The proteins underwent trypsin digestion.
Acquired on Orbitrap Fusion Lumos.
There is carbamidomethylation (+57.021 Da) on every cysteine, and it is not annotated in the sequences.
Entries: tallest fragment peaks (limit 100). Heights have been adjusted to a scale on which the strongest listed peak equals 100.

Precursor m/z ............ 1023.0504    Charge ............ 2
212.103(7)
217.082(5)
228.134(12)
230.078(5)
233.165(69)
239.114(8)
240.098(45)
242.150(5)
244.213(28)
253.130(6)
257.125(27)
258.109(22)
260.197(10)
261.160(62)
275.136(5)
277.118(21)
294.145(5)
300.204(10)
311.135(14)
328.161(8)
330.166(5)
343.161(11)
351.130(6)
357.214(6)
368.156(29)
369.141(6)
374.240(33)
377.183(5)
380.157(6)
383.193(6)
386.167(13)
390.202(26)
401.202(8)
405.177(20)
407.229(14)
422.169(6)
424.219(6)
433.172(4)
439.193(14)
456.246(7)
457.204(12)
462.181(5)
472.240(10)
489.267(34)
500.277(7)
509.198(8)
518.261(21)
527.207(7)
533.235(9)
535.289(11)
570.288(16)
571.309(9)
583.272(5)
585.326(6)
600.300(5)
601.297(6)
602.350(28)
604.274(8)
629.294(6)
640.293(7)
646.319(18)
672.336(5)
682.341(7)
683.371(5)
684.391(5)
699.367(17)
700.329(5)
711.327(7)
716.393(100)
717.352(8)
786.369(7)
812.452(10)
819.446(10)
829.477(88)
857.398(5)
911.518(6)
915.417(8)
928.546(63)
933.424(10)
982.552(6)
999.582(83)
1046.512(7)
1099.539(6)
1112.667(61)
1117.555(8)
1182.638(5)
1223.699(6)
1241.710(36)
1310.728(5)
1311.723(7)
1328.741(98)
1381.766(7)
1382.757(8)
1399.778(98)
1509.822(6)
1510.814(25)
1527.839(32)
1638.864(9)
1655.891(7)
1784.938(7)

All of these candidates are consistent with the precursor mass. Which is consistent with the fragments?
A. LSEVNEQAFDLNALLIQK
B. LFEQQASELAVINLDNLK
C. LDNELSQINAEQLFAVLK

B

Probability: 0.99
Labelled peaks:
- 217.082: int. SE
- 228.134: int. IN
- 230.078: int. DN
- 233.165: a2
- 240.098: int. EQ-H2O
- 257.125: int. QQ
- 258.109: int. EQ
- 260.197: y2
- 261.160: b2
- 277.118: int. FE
- 328.161: int. QQA
- 330.166: int. SEL
- 343.161: int. NLD
- 357.214: y3-NH3
- 368.156: int. EQQ-H2O
- 374.240: y3
- 386.167: int. EQQ
- 390.202: b3
- 401.202: int. ASEL
- 405.177: int. FEQ
- 456.246: int. INLD
- 457.204: int. EQQA
- 472.240: y4-NH3
- 489.267: y4
- 518.261: b4
- 533.235: int. FEQQ
- 585.326: y5-NH3
- 602.350: y5
- 629.294: b5-NH3
- 646.319: b5
- 699.367: y6-NH3
- 700.329: b6-NH3
- 716.393: y6
- 717.352: b6
- 812.452: y7-NH3
- 819.446: y15-H2O 2+
- 829.477: y7
- 911.518: y8-NH3
- 915.417: b8-H2O
- 928.546: y8
- 933.424: b8
- 982.552: y9-NH3
- 999.582: y9
- 1046.512: b9
- 1099.539: b10-H2O
- 1112.667: y10
- 1117.555: b10
- 1223.699: y11-H2O
- 1241.710: y11
- 1310.728: y12-H2O
- 1311.723: y12-NH3
- 1328.741: y12
- 1381.766: y13-H2O
- 1382.757: y13-NH3
- 1399.778: y13
- 1509.822: y14-H2O
- 1510.814: y14-NH3
- 1527.839: y14
- 1638.864: y15-NH3
- 1655.891: y15
- 1784.938: y16